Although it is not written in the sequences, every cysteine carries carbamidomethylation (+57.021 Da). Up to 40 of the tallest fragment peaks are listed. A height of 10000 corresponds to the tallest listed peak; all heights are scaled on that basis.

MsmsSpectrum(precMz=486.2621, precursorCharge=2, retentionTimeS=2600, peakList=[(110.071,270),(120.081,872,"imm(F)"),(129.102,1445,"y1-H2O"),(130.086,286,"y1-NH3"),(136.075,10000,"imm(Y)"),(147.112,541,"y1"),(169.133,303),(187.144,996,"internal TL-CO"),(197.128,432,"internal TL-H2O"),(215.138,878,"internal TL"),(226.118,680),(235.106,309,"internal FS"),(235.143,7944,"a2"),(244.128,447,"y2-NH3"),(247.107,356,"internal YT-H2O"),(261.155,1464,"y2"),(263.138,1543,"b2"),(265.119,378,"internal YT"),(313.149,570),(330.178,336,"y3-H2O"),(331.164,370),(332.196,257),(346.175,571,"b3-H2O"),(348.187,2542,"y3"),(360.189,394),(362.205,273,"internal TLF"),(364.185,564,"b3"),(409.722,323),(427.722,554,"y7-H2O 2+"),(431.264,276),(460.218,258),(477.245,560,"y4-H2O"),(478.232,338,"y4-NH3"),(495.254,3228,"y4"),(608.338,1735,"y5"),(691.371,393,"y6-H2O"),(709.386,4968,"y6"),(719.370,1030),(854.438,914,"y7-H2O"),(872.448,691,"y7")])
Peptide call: VYTLFSNK
Confidence in the match: almost certain
Monoisotopic mass: 970.5124 Da
Taxon: Homo sapiens
Precursor neutral mass: 970.510 Da

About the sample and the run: Sample organism: Homo sapiens. Fragmentation was done with HCD.